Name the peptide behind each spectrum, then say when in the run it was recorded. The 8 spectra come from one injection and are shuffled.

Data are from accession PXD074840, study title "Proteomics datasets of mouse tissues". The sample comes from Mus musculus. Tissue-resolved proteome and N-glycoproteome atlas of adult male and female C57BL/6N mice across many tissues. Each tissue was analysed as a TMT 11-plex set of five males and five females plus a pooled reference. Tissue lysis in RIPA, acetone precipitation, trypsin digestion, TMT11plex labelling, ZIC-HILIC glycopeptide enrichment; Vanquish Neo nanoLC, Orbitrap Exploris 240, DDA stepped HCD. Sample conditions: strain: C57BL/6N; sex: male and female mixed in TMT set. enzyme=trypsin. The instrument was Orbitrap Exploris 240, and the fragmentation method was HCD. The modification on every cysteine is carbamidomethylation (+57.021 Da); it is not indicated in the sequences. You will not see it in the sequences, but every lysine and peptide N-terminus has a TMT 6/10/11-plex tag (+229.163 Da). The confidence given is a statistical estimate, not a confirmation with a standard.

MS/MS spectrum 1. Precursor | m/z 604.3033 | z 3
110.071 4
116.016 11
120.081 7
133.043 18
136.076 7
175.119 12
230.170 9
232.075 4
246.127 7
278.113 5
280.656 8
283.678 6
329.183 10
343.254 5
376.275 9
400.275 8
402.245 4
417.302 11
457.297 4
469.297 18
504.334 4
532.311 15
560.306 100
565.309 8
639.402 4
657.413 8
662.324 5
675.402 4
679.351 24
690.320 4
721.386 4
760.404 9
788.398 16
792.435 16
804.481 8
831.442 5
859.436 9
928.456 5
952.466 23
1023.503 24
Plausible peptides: {"LGCPMACLNYNIR": "99%"}
Peaks accounted for: Imm-C(cam) 133.043 | Imm-Y 136.076 | y1+ 175.119 | intact tag 230.170 | AC internal 232.075 | NY internal 278.113 | b1+ 343.254 | b2+ 400.275 | y3+ 402.245 | a3+ 532.311 | b3+ 560.306 | y4+ 565.309 | y5-NH3+ 662.324 | y5+ 679.351 | a5+ 760.404 | b5+ 788.398 | y6+ 792.435 | a6+ 831.442 | b6+ 859.436 | y7+ 952.466 | y8+ 1023.503
Elution time: 55.3 minutes

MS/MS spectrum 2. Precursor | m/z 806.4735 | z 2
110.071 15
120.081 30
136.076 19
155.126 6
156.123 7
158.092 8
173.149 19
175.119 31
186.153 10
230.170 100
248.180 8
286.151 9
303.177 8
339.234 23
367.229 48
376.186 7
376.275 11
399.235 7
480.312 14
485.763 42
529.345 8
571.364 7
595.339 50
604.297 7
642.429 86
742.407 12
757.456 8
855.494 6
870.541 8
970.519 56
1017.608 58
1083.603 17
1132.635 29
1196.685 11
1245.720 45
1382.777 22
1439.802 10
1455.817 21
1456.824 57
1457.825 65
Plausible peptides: {"HLDFLDILLGAR": "99%"}
Peaks accounted for: Imm-H 110.071 | Imm-F 120.081 | y1-NH3+ 158.092 | y1+ 175.119 | intact tag 230.170 | y3-NH3+ 286.151 | y3+ 303.177 | a1+ 339.234 | b1+ 367.229 | LDF internal 376.186 | y4-NH3+ 399.235 | b2+ 480.312 | b6++ 485.763 | y5+ 529.345 | b3+ 595.339 | y6+ 642.429 | b4+ 742.407 | y7+ 757.456 | b5+ 855.494 | y8+ 870.541 | b6+ 970.519 | y9+ 1017.608 | b7+ 1083.603 | y10+ 1132.635 | b8+ 1196.685 | y11+ 1245.720
Elution time: 82.2 minutes

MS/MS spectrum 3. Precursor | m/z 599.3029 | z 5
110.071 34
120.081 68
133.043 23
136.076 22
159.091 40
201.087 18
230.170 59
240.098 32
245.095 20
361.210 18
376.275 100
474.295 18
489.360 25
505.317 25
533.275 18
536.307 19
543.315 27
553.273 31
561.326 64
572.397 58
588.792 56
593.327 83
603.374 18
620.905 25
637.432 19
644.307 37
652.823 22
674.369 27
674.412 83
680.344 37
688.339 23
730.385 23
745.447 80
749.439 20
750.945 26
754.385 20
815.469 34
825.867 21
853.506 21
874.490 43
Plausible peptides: {"MLSLAEQQLVDCAQAFNNHGCK": "99%"}
Peaks accounted for: Imm-H 110.071 | Imm-F 120.081 | Imm-C(cam) 133.043 | AE internal 201.087 | intact tag 230.170 | b1+ 361.210 | y1+ 376.275 | b2+ 474.295 | y2+ 536.307 | b3-H2O+ 543.315 | y7++ 553.273 | b3+ 561.326 | y8++ 588.792 | y3+ 593.327 | y9-NH3++ 644.307 | y9++ 652.823 | b4+ 674.412 | y10++ 688.339 | y4+ 730.385 | b5+ 745.447 | y12++ 825.867 | b6+ 874.490
Elution time: 70.9 minutes

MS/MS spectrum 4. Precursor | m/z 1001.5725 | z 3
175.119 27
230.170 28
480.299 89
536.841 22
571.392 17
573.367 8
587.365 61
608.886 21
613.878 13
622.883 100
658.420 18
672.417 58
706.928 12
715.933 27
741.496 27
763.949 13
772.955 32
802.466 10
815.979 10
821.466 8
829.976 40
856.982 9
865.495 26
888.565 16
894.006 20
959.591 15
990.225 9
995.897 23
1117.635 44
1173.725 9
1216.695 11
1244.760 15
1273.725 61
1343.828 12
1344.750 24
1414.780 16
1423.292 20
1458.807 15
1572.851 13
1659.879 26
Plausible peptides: {"TGVKDLTAVSNNAGVDNFGLGLLLR": "99%"}
Peaks accounted for: y1+ 175.119 | intact tag 230.170 | b5++ 480.299 | b6++ 536.841 | y5+ 571.392 | b7++ 587.365 | b8-H2O++ 613.878 | b8++ 622.883 | b9++ 672.417 | b10-H2O++ 706.928 | b10++ 715.933 | y7+ 741.496 | b11-H2O++ 763.949 | b11++ 772.955 | b12-NH3++ 821.466 | b12++ 829.976 | b13-NH3++ 856.982 | b13++ 865.495 | y8+ 888.565 | b14++ 894.006 | b5+ 959.591 | p-NH3+++ 995.897 | y10+ 1117.635 | b7+ 1173.725 | y11+ 1216.695 | b8+ 1244.760 | y12+ 1273.725 | b9+ 1343.828 | y13+ 1344.750 | y14+ 1458.807 | y15+ 1572.851 | y16+ 1659.879
Elution time: 73.8 minutes

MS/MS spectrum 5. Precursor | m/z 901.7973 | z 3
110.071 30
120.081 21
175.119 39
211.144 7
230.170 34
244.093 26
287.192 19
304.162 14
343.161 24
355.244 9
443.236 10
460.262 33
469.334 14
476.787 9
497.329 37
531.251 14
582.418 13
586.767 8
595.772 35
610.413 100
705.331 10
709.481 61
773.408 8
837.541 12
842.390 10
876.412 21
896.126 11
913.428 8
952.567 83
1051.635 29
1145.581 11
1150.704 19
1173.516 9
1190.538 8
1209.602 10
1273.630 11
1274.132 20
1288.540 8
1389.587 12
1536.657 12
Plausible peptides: {"GPLLVQDVVFTDEMAHFDRER": "99%"}
Peaks accounted for: Imm-H 110.071 | Imm-F 120.081 | y1+ 175.119 | PL internal 211.144 | intact tag 230.170 | QD internal 244.093 | b1+ 287.192 | y2+ 304.162 | VQD internal 343.161 | y3-NH3+ 443.236 | y3+ 460.262 | a3+ 469.334 | b3+ 497.329 | y8++ 531.251 | a4+ 582.418 | y9-H2O++ 586.767 | y9++ 595.772 | b4+ 610.413 | y5-NH3+ 705.331 | b5+ 709.481 | b6+ 837.541 | y6-NH3+ 842.390 | y14++ 876.412 | p-NH3+++ 896.126 | y7-NH3+ 913.428 | b7+ 952.567 | b8+ 1051.635 | b9+ 1150.704 | y9-NH3+ 1173.516 | y9+ 1190.538 | y10-NH3+ 1288.540 | y11-NH3+ 1389.587 | y12-NH3+ 1536.657
Elution time: 67.6 minutes

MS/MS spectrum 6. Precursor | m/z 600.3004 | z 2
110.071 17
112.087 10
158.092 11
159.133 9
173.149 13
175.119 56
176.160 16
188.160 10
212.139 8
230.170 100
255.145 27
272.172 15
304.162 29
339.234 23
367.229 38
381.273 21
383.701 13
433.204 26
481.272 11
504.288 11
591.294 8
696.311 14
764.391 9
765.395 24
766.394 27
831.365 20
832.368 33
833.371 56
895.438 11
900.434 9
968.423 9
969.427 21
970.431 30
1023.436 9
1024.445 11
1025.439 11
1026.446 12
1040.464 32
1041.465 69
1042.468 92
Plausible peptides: {"HHTCYPR": "99%"}
Peaks accounted for: Imm-H 110.071 | Imm-R-NH3 112.087 | y1-NH3+ 158.092 | y1+ 175.119 | intact tag 230.170 | y2-NH3+ 255.145 | y2+ 272.172 | a1+ 339.234 | b1+ 367.229 | b2+ 504.288 | p-H2O++ 591.294 | y5+ 696.311 | y6+ 833.371
Elution time: 9.4 minutes

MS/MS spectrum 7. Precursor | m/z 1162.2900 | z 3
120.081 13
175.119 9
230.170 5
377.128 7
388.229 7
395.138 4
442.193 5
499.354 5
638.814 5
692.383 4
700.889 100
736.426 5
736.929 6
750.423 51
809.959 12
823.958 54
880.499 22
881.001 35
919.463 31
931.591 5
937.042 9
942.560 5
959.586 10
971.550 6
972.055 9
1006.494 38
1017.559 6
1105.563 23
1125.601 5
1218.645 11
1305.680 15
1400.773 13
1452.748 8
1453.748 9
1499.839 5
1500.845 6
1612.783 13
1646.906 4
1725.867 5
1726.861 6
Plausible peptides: {"LRPLSYPQTDVFLICFSLVSPASFENVR": "99%"}
Peaks accounted for: Imm-F 120.081 | y1+ 175.119 | intact tag 230.170 | CFS-H2O internal 377.128 | y3+ 388.229 | CFS internal 395.138 | PQTD internal 442.193 | b2+ 499.354 | b10++ 700.889 | b11++ 750.423 | b12++ 823.958 | b13++ 880.499 | b13++ M+1 881.001 | y8+ 919.463 | a6+ 931.591 | b14++ 937.042 | b6-NH3+ 942.560 | b6+ 959.586 | y9+ 1006.494 | y10+ 1105.563 | b17-NH3++ 1125.601 | y11+ 1218.645 | y12+ 1305.680 | b10+ 1400.773 | y13+ 1452.748 | y13+ M+1 1453.748 | b11+ 1499.839 | b11+ M+1 1500.845 | y14+ 1612.783 | b12+ 1646.906 | y15+ 1725.867 | y15+ M+1 1726.861
Elution time: 86.2 minutes

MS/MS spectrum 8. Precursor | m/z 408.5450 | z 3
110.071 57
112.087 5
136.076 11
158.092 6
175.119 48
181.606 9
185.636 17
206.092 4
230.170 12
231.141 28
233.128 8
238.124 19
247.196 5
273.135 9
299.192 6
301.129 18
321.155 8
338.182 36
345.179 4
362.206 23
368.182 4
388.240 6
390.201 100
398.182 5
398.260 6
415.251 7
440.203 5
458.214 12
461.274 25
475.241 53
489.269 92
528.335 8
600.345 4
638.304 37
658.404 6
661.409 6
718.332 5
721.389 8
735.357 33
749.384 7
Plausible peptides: {"CVPYHYR": "99%"}
Peaks accounted for: Imm-H 110.071 | Imm-R-NH3 112.087 | Imm-Y 136.076 | y1-NH3+ 158.092 | y1+ 175.119 | intact tag 230.170 | y3++ 238.124 | YH-CO internal 273.135 | YH internal 301.129 | y2-NH3+ 321.155 | y2+ 338.182 | a1+ 362.206 | y5++ 368.182 | b1+ 390.201 | PYH internal 398.182 | y3-NH3+ 458.214 | a2+ 461.274 | y3+ 475.241 | b2+ 489.269 | y4+ 638.304 | y5-NH3+ 718.332 | a4+ 721.389 | y5+ 735.357 | b4+ 749.384
Elution time: 26.5 minutes